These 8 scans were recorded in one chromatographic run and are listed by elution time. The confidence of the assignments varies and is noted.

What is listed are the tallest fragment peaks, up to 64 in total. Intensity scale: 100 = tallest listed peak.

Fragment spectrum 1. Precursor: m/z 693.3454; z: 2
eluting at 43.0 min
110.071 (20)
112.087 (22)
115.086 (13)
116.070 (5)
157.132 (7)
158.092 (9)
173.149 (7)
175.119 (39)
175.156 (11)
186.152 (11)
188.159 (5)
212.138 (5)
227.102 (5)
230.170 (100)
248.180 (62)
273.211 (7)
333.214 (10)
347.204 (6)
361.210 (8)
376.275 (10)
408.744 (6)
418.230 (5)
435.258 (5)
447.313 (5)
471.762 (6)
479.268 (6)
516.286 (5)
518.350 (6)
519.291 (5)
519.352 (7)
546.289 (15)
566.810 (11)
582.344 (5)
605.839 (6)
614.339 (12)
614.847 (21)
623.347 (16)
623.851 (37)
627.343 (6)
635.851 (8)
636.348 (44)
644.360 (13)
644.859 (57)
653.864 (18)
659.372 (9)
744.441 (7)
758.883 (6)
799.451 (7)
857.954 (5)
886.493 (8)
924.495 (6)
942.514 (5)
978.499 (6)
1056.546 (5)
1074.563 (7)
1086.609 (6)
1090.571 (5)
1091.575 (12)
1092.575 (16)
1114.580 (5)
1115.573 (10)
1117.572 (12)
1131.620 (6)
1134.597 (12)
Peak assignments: y1 175.119, y3 347.204, b1 361.210, b2 418.230, b3 546.289, b4 659.372, y1-NH3 158.092, a1 333.214, precursor-H3PO4++ 644.360, imm(R-NH3) 112.087, tag ion 230.170
Call: (+229.16)-MGQLRGS(+79.97)ATR, 0.80 or (+229.16)-MGQLRGSAT(+79.97)R, 0.10
The site of the modification is ambiguous.
From protein: Casein kinase I isoform epsilon (CSNK1E, P49674)

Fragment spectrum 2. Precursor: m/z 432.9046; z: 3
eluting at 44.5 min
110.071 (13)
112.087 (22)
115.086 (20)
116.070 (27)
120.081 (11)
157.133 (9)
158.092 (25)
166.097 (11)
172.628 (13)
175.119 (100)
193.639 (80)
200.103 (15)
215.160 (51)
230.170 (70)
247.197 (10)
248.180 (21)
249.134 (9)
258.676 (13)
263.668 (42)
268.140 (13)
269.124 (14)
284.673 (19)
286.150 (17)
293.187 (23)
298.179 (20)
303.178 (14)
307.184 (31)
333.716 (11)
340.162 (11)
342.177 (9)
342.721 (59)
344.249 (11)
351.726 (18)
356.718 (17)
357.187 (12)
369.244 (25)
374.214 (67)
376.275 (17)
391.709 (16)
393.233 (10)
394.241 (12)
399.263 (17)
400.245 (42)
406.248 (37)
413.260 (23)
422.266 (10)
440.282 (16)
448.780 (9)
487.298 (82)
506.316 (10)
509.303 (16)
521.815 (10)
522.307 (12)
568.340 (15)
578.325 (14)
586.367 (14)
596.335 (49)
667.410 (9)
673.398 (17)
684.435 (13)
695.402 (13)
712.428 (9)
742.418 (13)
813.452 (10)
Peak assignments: y1 175.119, y2 303.178, y3 374.214, y4 487.298, y5 586.367, y6 673.398, b1++ 193.639, y1-NH3 158.092, y2-NH3 286.150, y3-NH3 357.187, y7-H3PO4 742.418, y8-H3PO4 813.452, b2-NH3 440.282, b3-H3PO4++ 263.668, b4-H3PO4++ 307.184, b5-H3PO4 712.428, b5-H3PO4++ 356.718, b6-H3PO4++ 413.260, b7-H3PO4++ 448.780, precursor-H3PO4+++ 400.245, internal-AQ 200.103, imm(R-NH3) 112.087, tag ion 230.170
Call: (+229.16)-RAS(+79.97)SVLAQR, 0.98
From protein: Etoposide-induced protein 2.4 homolog (EI24, O14681)

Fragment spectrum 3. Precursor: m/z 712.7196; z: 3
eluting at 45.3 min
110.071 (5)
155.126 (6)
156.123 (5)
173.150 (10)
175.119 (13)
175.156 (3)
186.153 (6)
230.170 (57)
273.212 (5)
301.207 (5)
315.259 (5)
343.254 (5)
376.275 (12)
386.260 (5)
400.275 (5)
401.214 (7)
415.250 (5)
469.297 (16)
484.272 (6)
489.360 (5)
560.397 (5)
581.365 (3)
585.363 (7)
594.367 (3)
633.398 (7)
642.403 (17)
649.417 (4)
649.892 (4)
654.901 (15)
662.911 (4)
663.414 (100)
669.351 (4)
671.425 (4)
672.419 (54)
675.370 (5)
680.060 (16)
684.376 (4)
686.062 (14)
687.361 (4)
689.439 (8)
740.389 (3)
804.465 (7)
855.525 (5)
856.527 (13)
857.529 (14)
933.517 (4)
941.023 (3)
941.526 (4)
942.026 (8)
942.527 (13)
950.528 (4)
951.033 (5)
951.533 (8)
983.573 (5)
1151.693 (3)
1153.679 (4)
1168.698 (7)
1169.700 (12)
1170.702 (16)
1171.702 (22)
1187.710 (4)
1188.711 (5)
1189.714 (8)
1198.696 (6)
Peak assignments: y1 376.275, y2 489.360, y3 560.397, y4 689.439, y5 804.465, y6++ 581.365, y7++ 649.892, b1 301.207, b2 415.250, y4-H2O 671.425, y4-NH3 672.419, b3-H3PO4 484.272, b5-H3PO4 669.351, b6-H3PO4 740.389, b9-H3PO4++ 675.370, a1 273.212, precursor-H3PO4+++ 680.060, imm(H) 110.071, tag ion 230.170
Call: (+229.16)-ANS(+79.97)GQAHK(+229.16)DEALK(+229.16), 0.99
From protein: Angiomotin-like protein 1 (AMOTL1, Q8IY63)

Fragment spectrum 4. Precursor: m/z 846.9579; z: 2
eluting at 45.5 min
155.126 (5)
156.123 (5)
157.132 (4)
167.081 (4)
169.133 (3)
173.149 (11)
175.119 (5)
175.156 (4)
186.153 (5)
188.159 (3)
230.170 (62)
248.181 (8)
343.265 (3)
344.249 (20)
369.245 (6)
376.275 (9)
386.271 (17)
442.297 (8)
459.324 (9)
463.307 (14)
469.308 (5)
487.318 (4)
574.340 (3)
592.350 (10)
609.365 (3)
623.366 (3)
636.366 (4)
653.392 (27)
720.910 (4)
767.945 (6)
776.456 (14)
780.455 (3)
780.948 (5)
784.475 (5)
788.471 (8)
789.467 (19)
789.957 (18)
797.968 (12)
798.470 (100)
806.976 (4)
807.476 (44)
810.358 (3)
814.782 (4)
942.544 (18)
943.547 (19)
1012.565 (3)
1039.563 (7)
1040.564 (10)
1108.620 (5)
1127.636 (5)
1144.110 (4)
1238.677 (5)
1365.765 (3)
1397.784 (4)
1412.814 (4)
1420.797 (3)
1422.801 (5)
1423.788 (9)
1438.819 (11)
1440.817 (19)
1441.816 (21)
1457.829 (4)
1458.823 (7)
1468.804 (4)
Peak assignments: y1 376.275, y2 463.307, y3 592.350, y5 788.471, y7 942.544, b1 386.271, b2 487.318, y3-H2O 574.340, y9-H3PO4 1108.620, b2-H2O 469.308, b4-H3PO4 653.392, a2 459.324, precursor-H3PO4++ 797.968, tag ion 230.170, y7 isotope 943.547
Call: (+229.16)-RTPS(+79.97)PGPVESK(+229.16), 0.98
From protein: Protein FAM83B (FAM83B, Q5T0W9)

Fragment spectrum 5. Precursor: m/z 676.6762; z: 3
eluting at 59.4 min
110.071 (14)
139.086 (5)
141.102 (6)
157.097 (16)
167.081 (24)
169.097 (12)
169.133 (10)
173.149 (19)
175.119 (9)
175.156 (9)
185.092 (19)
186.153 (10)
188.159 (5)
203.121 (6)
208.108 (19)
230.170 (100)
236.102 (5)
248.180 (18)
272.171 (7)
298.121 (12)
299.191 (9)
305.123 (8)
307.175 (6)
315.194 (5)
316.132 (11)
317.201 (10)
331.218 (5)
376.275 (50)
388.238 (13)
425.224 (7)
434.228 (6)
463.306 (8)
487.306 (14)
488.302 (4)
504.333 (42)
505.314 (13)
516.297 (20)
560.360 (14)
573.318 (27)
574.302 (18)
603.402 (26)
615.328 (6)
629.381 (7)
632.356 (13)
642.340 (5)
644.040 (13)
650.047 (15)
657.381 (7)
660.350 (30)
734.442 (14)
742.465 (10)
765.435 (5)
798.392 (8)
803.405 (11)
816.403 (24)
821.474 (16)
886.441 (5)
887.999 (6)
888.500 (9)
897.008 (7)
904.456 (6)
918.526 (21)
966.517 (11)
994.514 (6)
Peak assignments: y1 376.275, y2 504.333, y3 603.402, y4 734.442, y5 821.474, y6 918.526, b1 317.201, b2 388.238, b3 516.297, b4 573.318, b5 660.350, y2-NH3 487.306, b5-H2O 642.340, b7-H3PO4 816.403, a3 488.302, a5 632.356, internal-PSM-H2O 298.121, internal-PSM 316.132, tag ion 230.170
Call: (+229.16)-SAQGSSS(+79.97)PVPSMVQK(+229.16), 0.75 or (+229.16)-SAQGSS(+79.97)SPVPSMVQK(+229.16), 0.15
The site of the modification is ambiguous.
From protein: Nuclear pore complex protein Nup214 (NUP214, P35658)

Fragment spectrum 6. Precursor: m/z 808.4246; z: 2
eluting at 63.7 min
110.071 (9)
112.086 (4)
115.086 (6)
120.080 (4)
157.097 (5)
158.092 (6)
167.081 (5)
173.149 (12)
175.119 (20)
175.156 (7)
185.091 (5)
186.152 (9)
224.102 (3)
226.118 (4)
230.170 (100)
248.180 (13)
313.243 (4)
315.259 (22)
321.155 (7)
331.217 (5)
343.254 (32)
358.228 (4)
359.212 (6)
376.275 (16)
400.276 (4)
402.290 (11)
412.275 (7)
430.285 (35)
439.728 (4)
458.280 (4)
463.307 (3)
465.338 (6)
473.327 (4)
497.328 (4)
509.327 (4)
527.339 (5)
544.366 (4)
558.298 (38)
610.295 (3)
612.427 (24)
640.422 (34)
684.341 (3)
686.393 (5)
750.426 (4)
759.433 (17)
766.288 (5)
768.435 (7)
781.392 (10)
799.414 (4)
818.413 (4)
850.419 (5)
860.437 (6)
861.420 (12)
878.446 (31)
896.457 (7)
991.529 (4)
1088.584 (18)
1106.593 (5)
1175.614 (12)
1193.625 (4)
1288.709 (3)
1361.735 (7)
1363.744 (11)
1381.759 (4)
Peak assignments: y1 175.119, y6 558.298, b1 343.254, b2 430.285, b3 527.339, b4 640.422, y1-NH3 158.092, y8-H3PO4 684.341, y9-H3PO4 781.392, y10-H3PO4 878.446, y10-H3PO4++ 439.728, y11-H3PO4 991.529, y12-H3PO4 1088.584, y13-H3PO4 1175.614, b2-H2O 412.275, b3-H2O 509.327, a1 315.259, a2 402.290, a4 612.427, precursor-H3PO4++ 759.433, precursor-H2O++ 799.414, internal-SP-CO 157.097, internal-SP-H2O 167.081, internal-SP 185.091, imm(R-NH3) 112.086, tag ion 230.170
Call: (+229.16)-LSPLPPGS(+79.97)PGSAAR, 0.99
From protein: Zinc finger protein AEBP2 (AEBP2, Q6ZN18)

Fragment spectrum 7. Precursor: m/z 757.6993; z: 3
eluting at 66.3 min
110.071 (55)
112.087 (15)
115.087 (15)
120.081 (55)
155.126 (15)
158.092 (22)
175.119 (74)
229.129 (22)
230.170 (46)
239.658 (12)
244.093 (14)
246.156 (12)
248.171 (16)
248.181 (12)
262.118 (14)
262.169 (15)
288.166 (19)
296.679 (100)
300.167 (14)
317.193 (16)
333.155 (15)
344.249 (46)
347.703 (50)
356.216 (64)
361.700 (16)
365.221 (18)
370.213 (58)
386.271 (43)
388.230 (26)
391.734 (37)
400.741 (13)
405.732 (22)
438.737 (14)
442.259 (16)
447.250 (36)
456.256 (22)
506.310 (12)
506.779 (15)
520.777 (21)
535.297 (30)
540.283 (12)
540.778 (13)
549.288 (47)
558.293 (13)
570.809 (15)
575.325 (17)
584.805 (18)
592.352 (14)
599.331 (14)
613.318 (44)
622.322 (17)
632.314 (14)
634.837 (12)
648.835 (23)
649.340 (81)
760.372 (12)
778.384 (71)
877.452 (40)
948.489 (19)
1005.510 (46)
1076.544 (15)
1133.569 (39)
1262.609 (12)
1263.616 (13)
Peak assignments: y1 175.119, y2 246.156, y3 317.193, y4 388.230, y5 535.297, y6 649.340, y7 778.384, y8 877.452, y9 948.489, y10 1005.510, y11 1076.544, y12 1133.569, y13 1262.609, b1 386.271, b2++ 262.169, y1-NH3 158.092, y2-NH3 229.129, y3-NH3 300.167, y6-NH3 632.314, y7-H2O 760.372, b3-H3PO4 592.352, b3-H3PO4++ 296.679, b4-H3PO4++ 370.213, b5-H3PO4++ 405.732, b6-H3PO4++ 456.256, b7-H3PO4++ 520.777, b8-H3PO4++ 549.288, b9-H3PO4++ 584.805, b10-H3PO4++ 613.318, b11-H3PO4++ 648.835, internal-EN 244.093, internal-NF 262.118, internal-NFA 333.155, imm(H) 110.071, imm(R-NH3) 112.087, imm(F) 120.081, tag ion 230.170, y13 isotope 1263.616
Call: (+229.16)-RHS(+79.97)FATEGAGAVENFAAAR, 0.99
From protein: Protein FAM83H (FAM83H, Q6ZRV2)

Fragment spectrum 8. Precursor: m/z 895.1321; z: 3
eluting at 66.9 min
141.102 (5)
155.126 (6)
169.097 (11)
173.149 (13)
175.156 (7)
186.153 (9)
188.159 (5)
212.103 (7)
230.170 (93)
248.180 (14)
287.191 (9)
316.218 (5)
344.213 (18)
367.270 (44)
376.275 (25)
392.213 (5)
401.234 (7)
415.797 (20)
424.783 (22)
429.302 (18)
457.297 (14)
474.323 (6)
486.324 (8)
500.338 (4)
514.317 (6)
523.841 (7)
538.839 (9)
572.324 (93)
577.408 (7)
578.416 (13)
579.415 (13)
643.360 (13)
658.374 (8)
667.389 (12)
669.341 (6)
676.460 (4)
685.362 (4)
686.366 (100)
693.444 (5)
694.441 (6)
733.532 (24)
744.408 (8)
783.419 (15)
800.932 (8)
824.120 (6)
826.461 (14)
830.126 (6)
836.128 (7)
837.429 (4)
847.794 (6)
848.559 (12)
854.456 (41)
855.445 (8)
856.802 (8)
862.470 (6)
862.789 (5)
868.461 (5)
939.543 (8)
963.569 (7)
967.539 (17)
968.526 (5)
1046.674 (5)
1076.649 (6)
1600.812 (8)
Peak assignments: y1 376.275, y2 733.532, y2++ 367.270, y3 848.559, y3++ 424.783, y5++ 538.839, y7++ 667.389, b1 287.191, b2 344.213, b3 457.297, b4 572.324, b5 686.366, b6 783.419, b7 854.456, b8 967.539, b5-NH3 669.341, b7-NH3 837.429, a2 316.218, a3 429.302, a5 658.374, a7 826.461, a8 939.543, precursor-H3PO4+++ 862.470, internal-PA-CO 141.102, internal-PA 169.097, internal-NP 212.103, tag ion 230.170
Call: (+229.16)-GGIDNPAITS(+79.97)DQELDDK(+229.16)K(+229.16), 0.55 or (+229.16)-GGIDNPAIT(+79.97)SDQELDDK(+229.16)K(+229.16), 0.40
The site of the modification is ambiguous.
From protein: Rho GTPase-activating protein 5 (ARHGAP5, Q13017)

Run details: Species sampled: Homo sapiens. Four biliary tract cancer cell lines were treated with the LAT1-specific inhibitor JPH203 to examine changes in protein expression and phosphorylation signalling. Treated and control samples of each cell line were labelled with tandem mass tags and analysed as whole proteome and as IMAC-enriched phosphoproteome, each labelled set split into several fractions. Sample details: strain: HuCCT1; material: biliary tract cancer cells; extract: IMAC phosphopeptide enrichment. Cleavage enzyme: trypsin. The mass spectrometer was Q Exactive.